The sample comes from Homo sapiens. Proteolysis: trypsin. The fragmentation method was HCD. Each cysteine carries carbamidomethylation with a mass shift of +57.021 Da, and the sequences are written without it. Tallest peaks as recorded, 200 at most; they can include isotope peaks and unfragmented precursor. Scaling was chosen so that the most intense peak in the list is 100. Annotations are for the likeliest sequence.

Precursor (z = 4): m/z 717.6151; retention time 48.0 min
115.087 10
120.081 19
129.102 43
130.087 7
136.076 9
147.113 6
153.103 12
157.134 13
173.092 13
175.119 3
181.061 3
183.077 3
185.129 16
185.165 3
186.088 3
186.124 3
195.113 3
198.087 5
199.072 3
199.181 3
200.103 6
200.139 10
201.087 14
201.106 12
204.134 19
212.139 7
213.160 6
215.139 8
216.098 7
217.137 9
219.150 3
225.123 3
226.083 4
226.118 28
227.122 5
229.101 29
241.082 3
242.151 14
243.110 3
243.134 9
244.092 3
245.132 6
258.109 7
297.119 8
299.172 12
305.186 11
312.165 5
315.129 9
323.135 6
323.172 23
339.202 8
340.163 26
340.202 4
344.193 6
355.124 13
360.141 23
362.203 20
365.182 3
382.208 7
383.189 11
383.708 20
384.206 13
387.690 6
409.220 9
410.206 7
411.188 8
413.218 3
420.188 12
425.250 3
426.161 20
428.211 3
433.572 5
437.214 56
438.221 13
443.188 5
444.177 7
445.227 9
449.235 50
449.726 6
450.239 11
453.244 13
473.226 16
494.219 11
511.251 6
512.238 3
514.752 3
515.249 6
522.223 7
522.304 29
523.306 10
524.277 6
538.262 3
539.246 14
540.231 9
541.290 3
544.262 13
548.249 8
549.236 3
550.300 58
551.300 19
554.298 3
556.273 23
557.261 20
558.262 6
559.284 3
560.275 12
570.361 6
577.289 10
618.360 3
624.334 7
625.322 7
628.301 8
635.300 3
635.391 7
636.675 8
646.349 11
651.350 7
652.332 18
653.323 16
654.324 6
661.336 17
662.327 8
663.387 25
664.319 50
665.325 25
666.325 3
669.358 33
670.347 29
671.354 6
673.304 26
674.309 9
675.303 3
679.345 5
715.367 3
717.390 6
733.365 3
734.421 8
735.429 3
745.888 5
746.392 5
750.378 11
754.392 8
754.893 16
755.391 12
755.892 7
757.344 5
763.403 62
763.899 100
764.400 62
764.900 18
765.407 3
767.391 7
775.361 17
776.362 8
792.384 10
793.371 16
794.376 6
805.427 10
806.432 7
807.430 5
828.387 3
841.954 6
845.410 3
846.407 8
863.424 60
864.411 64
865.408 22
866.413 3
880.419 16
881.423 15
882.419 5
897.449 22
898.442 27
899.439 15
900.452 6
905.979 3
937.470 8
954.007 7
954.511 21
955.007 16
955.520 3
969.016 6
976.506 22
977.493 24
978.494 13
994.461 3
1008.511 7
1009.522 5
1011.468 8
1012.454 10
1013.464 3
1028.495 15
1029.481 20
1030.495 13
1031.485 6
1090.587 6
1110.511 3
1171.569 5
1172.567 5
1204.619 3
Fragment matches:
| m/z | ion |
|---|---|
| 147.11 | y1 |
| 204.13 | y2 |
| 305.19 | y3 |
| 362.20 | y4 |
| 449.24 | y5 |
| 225.12 | y5^2 |
| 577.29 | y6 |
| 664.32 | y7 |
| 792.38 | y8 |
| 863.42 | y9 |
| 976.51 | y10 |
| 763.40 | y15^2 |
| 242.15 | b2 |
| 557.26 | b5 |
| 670.35 | b6 |
| 767.39 | b7 |
| 898.44 | b8 |
| 1029.48 | b9 |
| 129.10 | y1-H2O |
| 130.09 | y1-NH3 |
| 186.12 | y2-H2O |
| 344.19 | y4-H2O |
| 173.09 | y4-NH3^2 |
| 559.28 | y6-H2O |
| 560.28 | y6-NH3 |
| 775.36 | y8-NH3 |
| 387.69 | y8-H2O^2 |
| 845.41 | y9-H2O |
| 846.41 | y9-NH3 |
| 754.39 | y15-H2O^2 |
| 754.89 | y15-NH3^2 |
| 539.25 | b5-H2O |
| 540.23 | b5-NH3 |
| 652.33 | b6-H2O |
| 653.32 | b6-NH3 |
| 750.38 | b7-NH3 |
| 880.42 | b8-H2O |
| 1011.47 | b9-H2O |
| 1012.45 | b9-NH3 |
| 198.09 | int GTG-H2O |
| 216.10 | int GTG |
| 323.17 | int PPQ |
| 340.16 | int PQN |
| 360.14 | int PMM |
| 437.21 | int PPQN |
| 453.24 | int PQNL |
| 473.23 | int LPMM |
| 544.26 | int PMMLA |
| 550.30 | int PPQNL |
| 663.39 | int PPQNLI |
| 673.30 | int PMMLAE |
| 438.22 | int PPQN isotope |
| 450.24 | y5 isotope |
| 551.30 | int PPQNL isotope |
| 558.26 | b5 isotope |
| 654.32 | b6-NH3 isotope |
| 665.33 | y7 isotope |
| 666.33 | y7 2nd isotope |
| 671.35 | b6 isotope |
| 674.31 | int PMMLAE isotope |
| 755.39 | y15-NH3^2 isotope |
| 755.89 | y15-NH3^2 2nd isotope |
| 763.90 | y15^2 isotope |
| 764.40 | y15^2 2nd isotope |
| 764.90 | y15^2 3rd isotope |
| 776.36 | y8-NH3 isotope |
| 881.42 | b8-H2O isotope |
| 882.42 | b8-H2O 2nd isotope |
| 899.44 | b8 isotope |
| 1013.46 | b9-NH3 isotope |
Interpretation: IQEN[+0.9840]ALPMMLAEPPQNLIAQSQSGTGK, 25% or IQENALPMMLAEPPQNLIAQSQSGTGK isolated at M+1, 20% or IQENALPMMLAEPPQN[+0.9840]LIAQSQSGTGK, 15% or IQENALPMMLAEPPQNLIAQ[+0.9840]SQSGTGK, 15%